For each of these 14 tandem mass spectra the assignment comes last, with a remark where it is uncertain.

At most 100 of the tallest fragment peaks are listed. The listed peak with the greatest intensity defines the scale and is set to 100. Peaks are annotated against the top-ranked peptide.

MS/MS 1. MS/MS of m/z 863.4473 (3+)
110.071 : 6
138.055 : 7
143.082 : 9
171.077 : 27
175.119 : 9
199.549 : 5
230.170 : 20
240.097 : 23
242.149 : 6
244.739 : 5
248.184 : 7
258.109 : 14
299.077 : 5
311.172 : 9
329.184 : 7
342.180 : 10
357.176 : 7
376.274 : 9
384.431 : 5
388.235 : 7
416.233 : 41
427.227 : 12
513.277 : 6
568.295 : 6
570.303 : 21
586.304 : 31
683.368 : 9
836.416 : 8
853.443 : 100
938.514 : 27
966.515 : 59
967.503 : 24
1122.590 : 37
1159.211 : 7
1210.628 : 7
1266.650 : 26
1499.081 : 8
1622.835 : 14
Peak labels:
175.119 y1 +R
513.277 y5
570.303 y6 +G
853.443 y9 +P[+15.9949]GI
427.227 y9++
1122.590 y12 +P[+15.9949]GV
1266.650 y14 +GS
1622.835 y18
416.233 b2 +[+229.1629]-GE
586.304 b4 +P[+15.9949]G
683.368 b5 +P
966.515 b8 +P[+15.9949]GL
836.416 y9-NH3
568.295 b4-H2O
388.235 a2
938.514 a8
143.082 int(P[+15.9949]G-CO)
171.077 int(P[+15.9949]G)
240.097 int(P[+15.9949]GS-H2O)
258.109 int(P[+15.9949]GS)
357.176 int(P[+15.9949]GSV)
230.170 cleaved tag
Sequence: [+229.1629]-GEP[+15.9949]GPP[+15.9949]GLP[+15.9949]GSVGSP[+15.9949]GVP[+15.9949]GIGP[+15.9949]PGAR
Confidence: 0.25
Also possible: [+229.1629]-GEP[+15.9949]GPP[+15.9949]GLP[+15.9949]GSVGSP[+15.9949]GVP[+15.9949]GIGPP[+15.9949]GAR [0.15]; something else [0.60]

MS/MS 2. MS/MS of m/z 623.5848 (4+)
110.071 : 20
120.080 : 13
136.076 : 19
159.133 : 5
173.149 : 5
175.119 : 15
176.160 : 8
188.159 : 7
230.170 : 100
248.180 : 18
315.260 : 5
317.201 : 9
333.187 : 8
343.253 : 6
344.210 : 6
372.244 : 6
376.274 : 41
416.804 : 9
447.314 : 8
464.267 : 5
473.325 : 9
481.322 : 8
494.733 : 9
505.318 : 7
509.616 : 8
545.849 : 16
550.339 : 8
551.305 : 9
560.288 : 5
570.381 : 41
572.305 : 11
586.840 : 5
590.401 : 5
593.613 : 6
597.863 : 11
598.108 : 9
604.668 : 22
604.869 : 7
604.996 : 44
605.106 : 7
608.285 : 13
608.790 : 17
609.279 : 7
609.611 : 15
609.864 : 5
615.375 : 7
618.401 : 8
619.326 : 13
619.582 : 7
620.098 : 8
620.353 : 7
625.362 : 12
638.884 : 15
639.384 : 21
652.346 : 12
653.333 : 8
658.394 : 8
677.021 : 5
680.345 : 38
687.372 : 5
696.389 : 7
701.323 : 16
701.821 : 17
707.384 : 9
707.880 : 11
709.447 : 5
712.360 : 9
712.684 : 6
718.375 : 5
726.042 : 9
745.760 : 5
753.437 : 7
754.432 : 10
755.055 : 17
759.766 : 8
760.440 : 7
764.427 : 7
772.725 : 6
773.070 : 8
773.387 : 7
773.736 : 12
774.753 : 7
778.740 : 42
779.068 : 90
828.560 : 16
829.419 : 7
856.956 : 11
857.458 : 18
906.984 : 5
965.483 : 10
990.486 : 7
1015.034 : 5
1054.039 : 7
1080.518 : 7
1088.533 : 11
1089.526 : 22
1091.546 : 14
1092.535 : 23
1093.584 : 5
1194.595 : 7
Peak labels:
376.274 y1 +K[+229.1629]
416.804 y3++ +VK[+229.1629]
481.322 y4++ +E
545.849 y5++ +E
638.884 y7++ +AD
707.384 y8++ +D[+21.9819]
509.616 y9+++ +I
856.956 y11++ +GE
604.668 y12+++ +V
317.201 b1 +[+229.1629]-S
464.267 b2 +F
551.305 b3 +S
680.345 b4 +E
965.483 b7 +VGE
652.346 a4
619.326 precursor-NH3++++
120.080 imm(F)
230.170 cleaved tag
619.582 precursor-NH3++++ 13C
639.384 y7++ 13C
707.880 y8++ 13C
857.458 y11++ 13C
Sequence: [+229.1629]-SFSEVGEIDADEEVK[+229.1629]K[+229.1629] plus a sodium ion in place of a proton (+21.982 Da), site not determined
Confidence: 0.90
Also possible: nothing close

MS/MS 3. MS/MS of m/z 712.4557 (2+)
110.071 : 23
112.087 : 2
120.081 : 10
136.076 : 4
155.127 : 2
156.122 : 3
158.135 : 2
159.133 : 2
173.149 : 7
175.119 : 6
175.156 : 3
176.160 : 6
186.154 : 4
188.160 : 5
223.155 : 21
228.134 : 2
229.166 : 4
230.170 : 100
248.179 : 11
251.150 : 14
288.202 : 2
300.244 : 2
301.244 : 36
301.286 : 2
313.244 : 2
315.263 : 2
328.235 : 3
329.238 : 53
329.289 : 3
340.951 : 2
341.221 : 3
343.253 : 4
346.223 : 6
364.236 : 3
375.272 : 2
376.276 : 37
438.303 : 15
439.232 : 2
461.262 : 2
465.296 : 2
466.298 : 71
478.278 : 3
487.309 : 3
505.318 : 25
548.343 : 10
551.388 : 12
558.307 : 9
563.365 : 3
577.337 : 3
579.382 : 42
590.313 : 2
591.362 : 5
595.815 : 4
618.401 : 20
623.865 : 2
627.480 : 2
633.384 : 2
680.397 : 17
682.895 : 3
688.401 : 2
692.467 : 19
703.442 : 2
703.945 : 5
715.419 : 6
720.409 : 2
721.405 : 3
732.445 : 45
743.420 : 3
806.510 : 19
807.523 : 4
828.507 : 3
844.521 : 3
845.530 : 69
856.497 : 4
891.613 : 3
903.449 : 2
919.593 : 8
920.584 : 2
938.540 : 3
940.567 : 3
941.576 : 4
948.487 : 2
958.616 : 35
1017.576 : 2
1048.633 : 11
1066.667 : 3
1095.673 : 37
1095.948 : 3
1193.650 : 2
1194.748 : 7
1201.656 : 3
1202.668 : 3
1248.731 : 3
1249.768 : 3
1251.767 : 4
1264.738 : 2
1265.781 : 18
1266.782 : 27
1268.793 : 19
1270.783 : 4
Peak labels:
376.276 y1 +K[+229.1629]
732.445 y3 +K[+100.0160]Q
845.530 y4 +L
958.616 y5 +L
1095.673 y6 +H
548.343 y6++
329.238 b1 +[+229.1629]-V
466.298 b2 +H
579.382 b3 +L
692.467 b4 +L
920.584 b5 +K[+100.0160]
1048.633 b6 +Q
487.309 y2-NH3
715.419 y3-NH3
828.507 y4-NH3
301.244 a1
438.303 a2
551.388 a3
703.945 precursor-NH3++
223.155 int(HL-CO)
251.150 int(HL)
364.236 int(HLL)
110.071 imm(H)
230.170 cleaved tag
Sequence: [+229.1629]-VHLLK[+100.0160]QK[+229.1629]
Confidence: 0.75
Also possible: something else [0.25]

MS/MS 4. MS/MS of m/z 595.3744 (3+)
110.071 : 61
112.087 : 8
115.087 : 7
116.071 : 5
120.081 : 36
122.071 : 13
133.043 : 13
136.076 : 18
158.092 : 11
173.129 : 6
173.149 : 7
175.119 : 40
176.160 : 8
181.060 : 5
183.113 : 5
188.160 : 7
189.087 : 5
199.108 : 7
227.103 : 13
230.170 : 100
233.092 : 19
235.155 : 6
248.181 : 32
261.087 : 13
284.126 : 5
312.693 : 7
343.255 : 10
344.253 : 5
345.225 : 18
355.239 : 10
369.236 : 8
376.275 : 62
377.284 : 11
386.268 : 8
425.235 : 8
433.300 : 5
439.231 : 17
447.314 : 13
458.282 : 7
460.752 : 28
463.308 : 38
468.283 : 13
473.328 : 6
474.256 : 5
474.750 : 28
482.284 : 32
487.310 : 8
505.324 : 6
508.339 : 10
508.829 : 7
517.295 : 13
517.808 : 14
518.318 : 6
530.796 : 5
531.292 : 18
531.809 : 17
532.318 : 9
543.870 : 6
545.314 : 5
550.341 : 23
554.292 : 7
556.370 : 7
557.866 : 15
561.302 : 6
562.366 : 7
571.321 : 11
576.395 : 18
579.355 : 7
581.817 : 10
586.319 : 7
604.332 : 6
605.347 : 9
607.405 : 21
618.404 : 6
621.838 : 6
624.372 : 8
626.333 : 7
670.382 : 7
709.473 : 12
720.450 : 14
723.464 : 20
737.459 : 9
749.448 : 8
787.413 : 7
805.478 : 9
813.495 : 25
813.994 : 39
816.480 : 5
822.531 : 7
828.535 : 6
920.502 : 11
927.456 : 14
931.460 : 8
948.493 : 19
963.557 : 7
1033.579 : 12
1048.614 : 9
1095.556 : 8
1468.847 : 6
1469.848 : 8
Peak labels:
175.119 y1 +R
345.225 y3 +GI
571.321 y5 +PE
458.282 b1 +[+229.1629]-K[+100.0160]
545.314 b2 +S
557.866 b5++ +LK[+229.1629]V
607.405 b6++ +V
720.450 b8++ +PE
158.092 y1-NH3
554.292 y5-NH3
112.087 imm(R-NH3)
230.170 cleaved tag
Sequence: [+229.1629]-K[+100.0160]SLK[+229.1629]VVPEGIR
Confidence: 0.40
Also possible: something else [0.60]

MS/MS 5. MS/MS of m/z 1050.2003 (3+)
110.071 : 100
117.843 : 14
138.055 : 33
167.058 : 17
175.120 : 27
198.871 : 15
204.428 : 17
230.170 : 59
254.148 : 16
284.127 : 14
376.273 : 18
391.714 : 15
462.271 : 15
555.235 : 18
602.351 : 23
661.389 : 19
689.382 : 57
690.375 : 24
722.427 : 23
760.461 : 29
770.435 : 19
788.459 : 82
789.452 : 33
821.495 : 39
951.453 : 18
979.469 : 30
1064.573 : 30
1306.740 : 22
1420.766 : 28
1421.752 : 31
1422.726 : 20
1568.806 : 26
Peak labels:
175.120 y1 +R
462.271 y4 +LSS
722.427 y6 +FL
821.495 y7 +V
1064.573 y9 +QD
1421.752 y12 +DQ[+0.9840]L
1568.806 y13 +F
602.351 b3 +[+229.1629]-LVC[+57.0215]
689.382 b4 +S
788.459 b5 +V
770.435 b5-H2O
760.461 a5
110.071 imm(H)
230.170 cleaved tag
Sequence: [+229.1629]-LVC[+57.0215]SVPGVEGDTHFDQ[+0.9840]LQDVFLLSSR
Confidence: 0.70
Also possible: [+229.1629]-LVC[+57.0215]SVPGVEGDTHFDQLQ[+0.9840]DVFLLSSR [0.15]; something else [0.15]

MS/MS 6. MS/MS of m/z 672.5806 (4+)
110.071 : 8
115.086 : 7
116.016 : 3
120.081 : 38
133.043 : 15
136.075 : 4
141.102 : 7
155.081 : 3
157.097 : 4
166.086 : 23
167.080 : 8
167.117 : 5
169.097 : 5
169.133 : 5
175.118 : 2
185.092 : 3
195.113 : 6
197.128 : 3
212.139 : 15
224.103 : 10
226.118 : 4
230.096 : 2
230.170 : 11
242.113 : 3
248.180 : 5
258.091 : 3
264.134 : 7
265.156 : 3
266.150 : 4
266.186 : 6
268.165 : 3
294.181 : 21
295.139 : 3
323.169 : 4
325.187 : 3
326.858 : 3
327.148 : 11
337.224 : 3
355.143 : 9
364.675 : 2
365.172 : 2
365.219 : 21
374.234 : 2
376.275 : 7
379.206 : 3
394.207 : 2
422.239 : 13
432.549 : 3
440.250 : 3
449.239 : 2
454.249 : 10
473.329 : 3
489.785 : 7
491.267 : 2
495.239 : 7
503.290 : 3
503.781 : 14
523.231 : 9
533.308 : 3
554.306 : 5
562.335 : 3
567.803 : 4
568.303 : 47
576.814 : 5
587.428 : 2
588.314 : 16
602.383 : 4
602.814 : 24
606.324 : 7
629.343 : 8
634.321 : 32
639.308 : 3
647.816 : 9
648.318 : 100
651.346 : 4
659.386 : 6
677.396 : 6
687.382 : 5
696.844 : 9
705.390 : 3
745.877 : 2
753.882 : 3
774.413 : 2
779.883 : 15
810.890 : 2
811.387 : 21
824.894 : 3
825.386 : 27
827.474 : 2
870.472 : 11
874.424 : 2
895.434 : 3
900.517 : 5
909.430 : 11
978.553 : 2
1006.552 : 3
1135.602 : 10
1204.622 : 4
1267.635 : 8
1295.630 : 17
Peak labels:
166.086 y1 +F
265.156 y2 +V
449.239 y4 +PS
870.472 y9
587.428 b1 +[+229.1629]-K[+229.1629]
374.234 b2++ +C[+57.0215]
454.249 b3++ +C[+57.0215]
1006.552 b4 +V
503.781 b4++
1135.602 b5 +E
568.303 b5++
1295.630 b6 +C[+57.0215]
648.318 b6++
696.844 b7++ +P
825.386 b9++ +PC[+57.0215]
909.430 b11++ +PA
639.308 b6-H2O++
1267.635 a6
224.103 int(GPS-H2O)
226.118 int(AGP)
242.113 int(GPS)
266.150 int(PAP)
268.165 int(PVA)
294.181 int(PPV)
325.187 int(PVAG)
355.143 int(C[+57.0215]PP)
365.219 int(APPV)
422.239 int(PPVAG)
523.231 int(PPC[+57.0215]PA)
533.308 int(PAPPVA)
120.081 imm(F)
133.043 imm(C(cam))
230.170 cleaved tag
Sequence: [+229.1629]-K[+229.1629]C[+57.0215]C[+57.0215]VEC[+57.0215]PPC[+57.0215]PAPPVAGPSVF
Confidence: 0.90
Also possible: nothing close
Mass error: -7.9 ppm
Explained intensity: 55%

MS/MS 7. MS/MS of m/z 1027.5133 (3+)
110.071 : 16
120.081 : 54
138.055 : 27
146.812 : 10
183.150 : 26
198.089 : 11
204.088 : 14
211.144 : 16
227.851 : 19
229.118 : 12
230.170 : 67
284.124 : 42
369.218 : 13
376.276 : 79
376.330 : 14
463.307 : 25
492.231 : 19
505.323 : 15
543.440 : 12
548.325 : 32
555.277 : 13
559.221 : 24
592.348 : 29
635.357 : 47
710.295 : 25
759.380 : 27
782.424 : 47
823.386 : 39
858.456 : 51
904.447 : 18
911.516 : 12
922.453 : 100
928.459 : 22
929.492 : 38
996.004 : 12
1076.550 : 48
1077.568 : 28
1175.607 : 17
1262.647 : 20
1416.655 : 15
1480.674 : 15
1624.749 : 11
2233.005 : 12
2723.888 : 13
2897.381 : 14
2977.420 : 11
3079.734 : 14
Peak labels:
376.276 y1 +K[+229.1629]
548.325 y3 +GD
635.357 y4 +S
782.424 y5 +F
929.492 y6 +F
1076.550 y7 +F
1262.647 y9 +SV
996.004 y15++
492.231 b2 +[+229.1629]-M[+15.9949]D
710.295 b3 +W[+31.9898]
823.386 b4 +L
922.453 b5 +V
1480.674 b10
858.456 b5-CH4SO
904.447 b5-H2O
183.150 int(PI-CO)
211.144 int(PI)
559.221 int(PATC[+57.0215]E)
120.081 imm(F)
230.170 cleaved tag
Sequence: [+229.1629]-M[+15.9949]DW[+31.9898]LVPATC[+57.0215]EPIQSVFFFSGDK[+229.1629]
Confidence: 0.90
Also possible: nothing close
Mass error: +3.4 ppm
Explained intensity: 62%

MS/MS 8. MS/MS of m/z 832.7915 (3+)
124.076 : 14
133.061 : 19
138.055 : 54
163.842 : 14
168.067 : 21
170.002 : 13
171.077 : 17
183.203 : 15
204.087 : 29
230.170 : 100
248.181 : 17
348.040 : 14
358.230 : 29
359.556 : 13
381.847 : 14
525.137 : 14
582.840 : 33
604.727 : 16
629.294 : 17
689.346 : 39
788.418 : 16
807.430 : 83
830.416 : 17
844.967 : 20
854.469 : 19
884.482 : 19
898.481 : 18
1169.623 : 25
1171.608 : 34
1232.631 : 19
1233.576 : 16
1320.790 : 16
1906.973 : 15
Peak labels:
807.430 y5
582.840 y6++ +K[+229.1629]
1320.790 y8 +GV
854.469 y12++
358.230 b1 +[+229.1629]-Q
689.346 b4 +MAE
788.418 b5 +V
1232.631 b10
844.967 b12++ +VK[+229.1629]
898.481 b6-H2O
884.482 b13-H2O++
230.170 cleaved tag
Sequence: [+229.1629]-QMAEVQSTAGVK[+229.1629]PSC[+57.0215]SK[+229.1629] with an M+1 precursor
Confidence: 0.90
Also possible: nothing close
Explained intensity: 50%

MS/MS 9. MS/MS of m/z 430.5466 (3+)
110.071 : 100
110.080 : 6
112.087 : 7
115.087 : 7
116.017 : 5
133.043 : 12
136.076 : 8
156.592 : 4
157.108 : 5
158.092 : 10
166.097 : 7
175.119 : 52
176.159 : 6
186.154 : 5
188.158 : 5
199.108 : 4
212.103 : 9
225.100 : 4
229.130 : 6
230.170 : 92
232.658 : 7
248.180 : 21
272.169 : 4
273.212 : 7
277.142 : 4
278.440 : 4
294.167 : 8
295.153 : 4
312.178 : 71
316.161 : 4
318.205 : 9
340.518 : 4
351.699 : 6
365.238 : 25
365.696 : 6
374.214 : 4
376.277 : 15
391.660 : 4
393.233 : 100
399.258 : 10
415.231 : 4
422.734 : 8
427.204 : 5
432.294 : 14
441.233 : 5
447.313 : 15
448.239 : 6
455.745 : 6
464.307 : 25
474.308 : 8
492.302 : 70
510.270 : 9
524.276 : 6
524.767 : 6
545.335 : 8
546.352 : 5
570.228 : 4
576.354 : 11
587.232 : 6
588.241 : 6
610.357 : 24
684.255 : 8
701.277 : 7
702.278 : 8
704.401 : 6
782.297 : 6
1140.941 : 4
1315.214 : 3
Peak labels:
175.119 y1 +R
312.178 y2 +H
156.592 y2++
427.204 y3 +D
587.232 y4 +C[+57.0215]
701.277 y5 +N
393.233 b1 +[+229.1629]-Y
492.302 b2 +V
157.108 y1-H2O
158.092 y1-NH3
294.167 y2-H2O
295.153 y2-NH3
684.255 y5-NH3
365.238 a1
464.307 a2
212.103 int(PN)
110.071 imm(H)
112.087 imm(R-NH3)
133.043 imm(C(cam))
136.076 imm(Y)
230.170 cleaved tag
Sequence: [+229.1629]-YVPNC[+57.0215]DHR
Confidence: 0.99
Also possible: nothing close
Mass error: -0.4 ppm
Explained intensity: 65%

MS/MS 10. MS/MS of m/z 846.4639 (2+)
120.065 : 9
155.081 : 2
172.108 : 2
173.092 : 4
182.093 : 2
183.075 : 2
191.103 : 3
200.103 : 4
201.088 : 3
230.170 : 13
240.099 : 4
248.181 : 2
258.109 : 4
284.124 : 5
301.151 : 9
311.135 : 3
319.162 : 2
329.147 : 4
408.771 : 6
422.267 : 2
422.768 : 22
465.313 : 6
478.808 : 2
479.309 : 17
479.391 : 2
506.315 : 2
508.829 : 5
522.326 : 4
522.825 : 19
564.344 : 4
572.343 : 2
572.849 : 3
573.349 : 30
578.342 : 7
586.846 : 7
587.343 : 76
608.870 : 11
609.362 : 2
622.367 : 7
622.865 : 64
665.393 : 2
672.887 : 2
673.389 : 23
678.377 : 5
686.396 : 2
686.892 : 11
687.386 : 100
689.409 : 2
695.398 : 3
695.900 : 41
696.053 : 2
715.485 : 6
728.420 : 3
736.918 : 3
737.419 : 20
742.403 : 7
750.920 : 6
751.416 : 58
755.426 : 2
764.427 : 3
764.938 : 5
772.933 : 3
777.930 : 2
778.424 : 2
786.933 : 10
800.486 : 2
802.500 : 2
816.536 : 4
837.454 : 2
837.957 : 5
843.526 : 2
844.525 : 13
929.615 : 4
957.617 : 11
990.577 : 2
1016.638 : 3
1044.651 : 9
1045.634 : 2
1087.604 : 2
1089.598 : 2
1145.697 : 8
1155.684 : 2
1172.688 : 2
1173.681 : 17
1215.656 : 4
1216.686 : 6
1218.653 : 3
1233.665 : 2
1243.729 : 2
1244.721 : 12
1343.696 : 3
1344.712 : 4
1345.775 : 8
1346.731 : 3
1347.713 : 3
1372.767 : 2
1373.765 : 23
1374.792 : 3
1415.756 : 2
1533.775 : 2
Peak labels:
120.065 y1 +T
191.103 y2 +A
319.162 y3 +Q
715.485 b2 +[+229.1629]-K[+229.1629]Q
844.525 b3 +E
957.617 b4 +L
1044.651 b5 +S
522.825 b5++
1173.681 b6 +E
587.343 b6++
1244.721 b7 +A
622.865 b7++
1373.765 b8 +E
687.386 b8++
751.416 b9++ +Q
786.933 b10++ +A
173.092 y2-H2O
301.151 y3-H2O
1155.684 b6-H2O
578.342 b6-H2O++
678.377 b8-H2O++
742.403 b9-H2O++
777.930 b10-H2O++
778.424 b10-NH3++
816.536 a3
929.615 a4
1145.697 a6
1345.775 a8
837.454 precursor-H2O++
837.957 precursor-NH3++
172.108 int(QA-CO)
183.075 int(EA-H2O)
200.103 int(QA)
201.088 int(EA)
240.099 int(QE-H2O)
258.109 int(QE)
311.135 int(AEQ-H2O)
329.147 int(AEQ)
230.170 cleaved tag
Sequence: [+229.1629]-K[+229.1629]QELSEAEQAT
Confidence: 0.99
Also possible: nothing close
Mass error: -0.6 ppm
Explained intensity: 62%

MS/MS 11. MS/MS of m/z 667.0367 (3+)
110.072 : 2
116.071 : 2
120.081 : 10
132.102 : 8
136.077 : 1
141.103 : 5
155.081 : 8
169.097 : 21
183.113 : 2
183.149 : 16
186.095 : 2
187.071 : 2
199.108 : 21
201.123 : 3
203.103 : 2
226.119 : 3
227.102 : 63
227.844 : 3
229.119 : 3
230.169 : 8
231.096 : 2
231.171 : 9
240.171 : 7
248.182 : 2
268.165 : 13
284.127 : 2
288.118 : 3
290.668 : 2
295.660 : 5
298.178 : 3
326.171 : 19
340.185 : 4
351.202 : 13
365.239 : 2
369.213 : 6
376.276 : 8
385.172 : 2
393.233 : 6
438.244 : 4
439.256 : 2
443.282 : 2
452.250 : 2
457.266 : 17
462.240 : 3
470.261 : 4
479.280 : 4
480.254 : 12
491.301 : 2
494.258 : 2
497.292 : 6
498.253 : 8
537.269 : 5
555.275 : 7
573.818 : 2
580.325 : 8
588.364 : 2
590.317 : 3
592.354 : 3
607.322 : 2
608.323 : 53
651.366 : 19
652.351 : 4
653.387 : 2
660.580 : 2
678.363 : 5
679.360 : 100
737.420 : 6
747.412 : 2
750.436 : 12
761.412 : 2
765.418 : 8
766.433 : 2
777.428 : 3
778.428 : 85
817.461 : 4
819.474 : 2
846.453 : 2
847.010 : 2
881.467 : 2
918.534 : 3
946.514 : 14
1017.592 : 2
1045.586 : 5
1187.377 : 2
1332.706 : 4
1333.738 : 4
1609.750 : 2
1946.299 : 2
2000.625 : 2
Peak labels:
132.102 y1 +L
231.171 y2 +V
457.266 y4 +PE
393.233 b1 +[+229.1629]-Y
608.323 b3 +SQ
679.360 b4 +A
778.428 b5 +V
946.514 b7 +PA
1045.586 b8 +V
1332.706 b11 +TEG
439.256 y4-H2O
590.317 b3-H2O
365.239 a1
580.325 a3
651.366 a4
750.436 a5
1017.592 a8
141.103 int(PA-CO)
155.081 int(GP)
169.097 int(PA)
183.113 int(VT-H2O)
187.071 int(EG)
199.108 int(PE-CO)
201.123 int(VT)
203.103 int(TE-CO)
227.102 int(PE)
229.119 int(EV)
231.096 int(TE)
268.165 int(AVP)
288.118 int(TEG)
326.171 int(PEV)
340.185 int(IPE)
369.213 int(PAVT)
385.172 int(TEGP)
498.253 int(PAVTE)
555.275 int(PAVTEG)
136.077 imm(Y)
230.169 cleaved tag
Sequence: [+229.1629]-YSQAVPAVTEGPIPEVL
Confidence: 0.99
Also possible: nothing close
Mass error: +0.3 ppm
Explained intensity: 73%

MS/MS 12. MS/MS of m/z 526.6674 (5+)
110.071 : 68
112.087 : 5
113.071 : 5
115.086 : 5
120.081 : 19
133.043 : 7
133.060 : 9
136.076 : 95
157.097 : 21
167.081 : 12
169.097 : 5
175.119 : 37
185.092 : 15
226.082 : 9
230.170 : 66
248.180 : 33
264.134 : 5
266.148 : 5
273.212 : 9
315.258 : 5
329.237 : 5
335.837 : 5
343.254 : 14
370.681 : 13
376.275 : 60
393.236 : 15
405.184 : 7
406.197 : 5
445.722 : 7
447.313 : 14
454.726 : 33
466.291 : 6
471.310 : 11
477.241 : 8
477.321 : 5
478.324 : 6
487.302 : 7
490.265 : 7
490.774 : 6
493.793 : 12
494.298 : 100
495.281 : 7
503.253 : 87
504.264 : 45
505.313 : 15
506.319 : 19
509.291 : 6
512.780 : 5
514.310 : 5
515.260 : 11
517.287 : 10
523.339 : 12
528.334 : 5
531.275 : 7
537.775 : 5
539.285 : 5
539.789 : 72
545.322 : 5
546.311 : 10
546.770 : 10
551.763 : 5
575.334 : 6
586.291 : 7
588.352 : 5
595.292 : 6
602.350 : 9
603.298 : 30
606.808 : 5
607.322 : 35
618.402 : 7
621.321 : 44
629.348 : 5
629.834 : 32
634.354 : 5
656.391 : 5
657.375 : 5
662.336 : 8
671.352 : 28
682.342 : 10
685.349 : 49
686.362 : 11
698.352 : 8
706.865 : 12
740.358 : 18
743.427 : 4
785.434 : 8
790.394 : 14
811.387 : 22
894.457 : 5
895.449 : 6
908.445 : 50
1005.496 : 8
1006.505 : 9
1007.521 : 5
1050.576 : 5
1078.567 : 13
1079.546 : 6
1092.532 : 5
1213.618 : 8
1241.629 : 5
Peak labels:
175.119 y1 +R
603.298 y5
740.358 y6 +H
370.681 y6++
811.387 y7 +A
406.197 y7++
908.445 y8 +P
454.726 y8++
1005.496 y9 +P
503.253 y9++
335.837 y9+++
1092.532 y10 +S
546.770 y10++
595.292 y11++ +P
343.254 b1 +[+229.1629]-I
471.310 b2 +Q
528.334 b3 +G
656.391 b4 +Q
1007.521 b7 +E[+21.9819]LS
1078.567 b8 +A
1241.629 b9 +Y
445.722 y8-H2O++
586.291 y11-H2O++
790.394 b5-NH3
315.258 a1
1050.576 a8
266.148 int(PPA)
110.071 imm(H)
112.087 imm(R-NH3)
120.081 imm(F)
136.076 imm(Y)
230.170 cleaved tag
1006.505 y9 13C
Sequence: [+229.1629]-IQGQELSAYQAPSPPAHSGFHR, carrying a sodium ion in place of a proton (+21.982 Da) at an undetermined site
Confidence: 0.90
Also possible: nothing close

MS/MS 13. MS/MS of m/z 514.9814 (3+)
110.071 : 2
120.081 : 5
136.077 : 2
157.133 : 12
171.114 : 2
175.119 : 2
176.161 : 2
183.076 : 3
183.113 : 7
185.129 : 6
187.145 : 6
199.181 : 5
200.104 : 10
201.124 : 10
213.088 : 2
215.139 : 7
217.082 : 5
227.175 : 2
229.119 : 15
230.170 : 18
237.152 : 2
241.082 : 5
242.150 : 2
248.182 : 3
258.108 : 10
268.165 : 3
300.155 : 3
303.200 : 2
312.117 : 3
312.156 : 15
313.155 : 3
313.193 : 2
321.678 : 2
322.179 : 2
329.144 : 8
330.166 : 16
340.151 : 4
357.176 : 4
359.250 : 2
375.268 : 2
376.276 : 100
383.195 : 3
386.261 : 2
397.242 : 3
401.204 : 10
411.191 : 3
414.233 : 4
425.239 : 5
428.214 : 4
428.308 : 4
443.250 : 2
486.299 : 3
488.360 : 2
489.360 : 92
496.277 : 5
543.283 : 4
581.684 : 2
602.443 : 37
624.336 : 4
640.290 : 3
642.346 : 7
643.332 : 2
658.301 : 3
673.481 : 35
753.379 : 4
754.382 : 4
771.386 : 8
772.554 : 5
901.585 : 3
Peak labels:
376.276 y1 +K[+229.1629]
489.360 y2 +L
602.443 y3 +L
673.481 y4 +A
772.554 y5 +V
901.585 y6 +E
229.119 b2 +LD
330.166 b3 +T
443.250 b4 +L
642.346 b6 +AQ
771.386 b7 +E
359.250 y1-NH3
312.156 b3-H2O
425.239 b4-H2O
496.277 b5-H2O
624.336 b6-H2O
753.379 b7-H2O
201.124 a2
157.133 int(LA-CO)
171.114 int(VA)
185.129 int(LA)
187.145 int(TL-CO)
199.181 int(LL-CO)
200.104 int(AQ)
215.139 int(TL)
217.082 int(DT)
227.175 int(LL)
258.108 int(QE)
300.155 int(EVA)
329.144 int(AQE)
357.176 int(QEV)
401.204 int(DTLA)
414.233 int(TLAQ)
428.214 int(AQEV)
230.170 cleaved tag
Sequence: LDTLAQEVALLK[+229.1629]
Confidence: 0.99
Also possible: nothing close
Mass error: -0.5 ppm
Explained intensity: 83%

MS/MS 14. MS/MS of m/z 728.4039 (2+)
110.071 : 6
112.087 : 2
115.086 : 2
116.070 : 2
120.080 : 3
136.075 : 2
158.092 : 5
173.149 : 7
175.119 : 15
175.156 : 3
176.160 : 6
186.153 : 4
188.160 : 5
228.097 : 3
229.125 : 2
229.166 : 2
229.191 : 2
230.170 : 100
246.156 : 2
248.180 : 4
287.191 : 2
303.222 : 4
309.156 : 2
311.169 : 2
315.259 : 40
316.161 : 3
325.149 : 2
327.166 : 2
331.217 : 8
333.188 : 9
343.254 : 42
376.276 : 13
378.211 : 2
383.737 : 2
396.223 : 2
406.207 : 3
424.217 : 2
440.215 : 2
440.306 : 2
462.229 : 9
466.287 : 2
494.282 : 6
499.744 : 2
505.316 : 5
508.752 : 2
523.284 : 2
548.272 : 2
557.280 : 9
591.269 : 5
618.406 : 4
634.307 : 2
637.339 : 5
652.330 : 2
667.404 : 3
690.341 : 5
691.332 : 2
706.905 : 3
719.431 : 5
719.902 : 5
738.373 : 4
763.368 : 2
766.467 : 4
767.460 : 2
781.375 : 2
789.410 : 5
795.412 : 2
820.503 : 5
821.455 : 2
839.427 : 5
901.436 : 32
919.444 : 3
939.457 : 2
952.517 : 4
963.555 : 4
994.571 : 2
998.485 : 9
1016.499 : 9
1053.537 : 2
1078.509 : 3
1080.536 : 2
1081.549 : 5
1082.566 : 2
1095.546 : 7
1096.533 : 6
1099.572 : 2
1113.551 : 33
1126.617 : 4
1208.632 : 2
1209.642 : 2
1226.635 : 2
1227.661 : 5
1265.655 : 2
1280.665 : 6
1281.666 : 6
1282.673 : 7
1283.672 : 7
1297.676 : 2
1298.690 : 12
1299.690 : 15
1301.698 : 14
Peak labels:
175.119 y1 +R
246.156 y2 +A
333.188 y3 +S
462.229 y4 +E
591.269 y5 +E
690.341 y6 +V
789.410 y7 +V
1016.499 y9 +P[+15.9949]N
508.752 y9++
1113.551 y10 +P
557.280 y10++
343.254 b1 +[+229.1629]-L
440.306 b2 +P
766.467 b5 +P[+15.9949]NV
994.571 b7 +VE
158.092 y1-NH3
316.161 y3-NH3
998.485 y9-H2O
499.744 y9-H2O++
1095.546 y10-H2O
1096.533 y10-NH3
548.272 y10-H2O++
315.259 a1
325.149 int(PP[+15.9949]N)
327.166 int(P[+15.9949]NV)
424.217 int(PP[+15.9949]NV)
523.284 int(PP[+15.9949]NVV)
652.330 int(PP[+15.9949]NVVE)
112.087 imm(R-NH3)
230.170 cleaved tag
Sequence: [+229.1629]-LPP[+15.9949]NVVEESAR
Confidence: 0.60
Also possible: something else [0.40]

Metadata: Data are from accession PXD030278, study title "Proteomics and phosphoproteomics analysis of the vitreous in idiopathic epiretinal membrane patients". Organism(s): Homo sapiens. Experimental condition: material: vitreous humor. The proteins were cleaved with trypsin. These are HCD spectra acquired on Orbitrap Exploris 480.